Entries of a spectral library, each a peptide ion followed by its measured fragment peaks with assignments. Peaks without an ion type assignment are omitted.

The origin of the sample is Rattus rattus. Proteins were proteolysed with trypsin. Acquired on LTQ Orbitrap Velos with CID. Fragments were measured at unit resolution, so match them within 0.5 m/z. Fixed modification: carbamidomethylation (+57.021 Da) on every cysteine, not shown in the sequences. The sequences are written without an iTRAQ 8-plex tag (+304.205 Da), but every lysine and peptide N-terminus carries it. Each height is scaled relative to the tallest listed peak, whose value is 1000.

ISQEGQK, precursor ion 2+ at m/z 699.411
<pre>
390.37  158 [a1];
418.38  639 [b1];
419.41  118 [b1 isotope];
451.36  379 [y1];
487.42  133 [b2-H2O];
562.44  147 [y2-NH3];
579.35  157 [y2];
618.46  99 [y3-H2O];
633.46  247 [b3];
636.42  348 [y3];
747.56  99 [y4-H2O];
762.50  369 [b4];
763.53  123 [b4 isotope];
765.59  144 [y4];
876.54  160 [y5-NH3];
947.55  237 [b6];
948.53  161 [b6 isotope];
980.59  1000 [y6];
981.55  341 [y6 isotope]
</pre>
Certainty: secure

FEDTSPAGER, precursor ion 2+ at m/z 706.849
<pre>
424.49  157 [a1];
529.40  175 [y5];
530.42  44 [y5 isotope];
553.44  62 [a2];
581.48  224 [b2];
582.43  68 [b2 isotope];
616.36  152 [y6];
617.36  46 [y6 isotope];
668.24  44 [a3];
717.32  1000 [y7];
718.29  355 [y7 isotope];
779.31  47 [b4-H2O];
797.36  99 [b4];
798.46  48 [b4 isotope];
832.25  312 [y8];
833.25  115 [y8 isotope];
866.26  83 [b5-H2O];
884.23  139 [b5];
885.27  60 [b5 isotope];
961.19  443 [y9];
962.19  212 [y9 isotope];
1238.78  79 [b9];
1239.72  59 [b9 isotope]
</pre>
Certainty: secure

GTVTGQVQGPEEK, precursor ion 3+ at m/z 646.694
<pre>
403.72  367 [y4 2+];
424.99  96 [b6 2+];
432.44  612 [y5 2+];
434.32  232 [y1-NH3];
451.37  819 [y1];
452.37  128 [y1 isotope];
474.49  559 [b7 2+];
487.44  216 [y6-H2O 2+];
496.47  381 [y6 2+];
545.69  117 [y7 2+];
562.34  394 [b3];
566.97  699 [b9 2+];
580.37  293 [y2];
615.27  933 [b10 2+];
663.38  214 [b4];
744.68  200 [b12 2+];
806.51  635 [y4];
807.52  302 [y4 isotope];
848.51  769 [b6];
849.55  334 [b6 isotope];
863.55  1000 [y5];
864.52  421 [y5 isotope];
947.60  354 [b7];
948.61  215 [b7 isotope];
974.52  161 [y6-NH3];
991.57  258 [y6];
992.59  112 [y6 isotope];
1075.62  553 [b8];
1076.64  263 [b8 isotope];
1132.58  289 [b9];
1133.65  220 [b9 isotope]
</pre>
Certainty: secure

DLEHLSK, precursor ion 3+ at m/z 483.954
<pre>
394.94  162 [y4 2+];
400.44  910 [b4 2+];
420.34  396 [b1];
421.32  50 [b1 isotope];
451.41  270 [y1];
452.35  69 [y1 isotope];
456.90  222 [b5 2+];
500.48  119 [b6 2+];
515.98  154 [y6 2+];
533.35  100 [b2];
534.37  28 [b2 isotope];
538.35  1000 [y2];
539.33  194 [y2 isotope];
633.48  52 [y3-H2O];
651.50  294 [y3];
652.51  108 [y3 isotope];
662.41  590 [b3];
663.41  169 [b3 isotope];
799.44  113 [b4];
800.45  57 [b4 isotope]
</pre>
Certainty: secure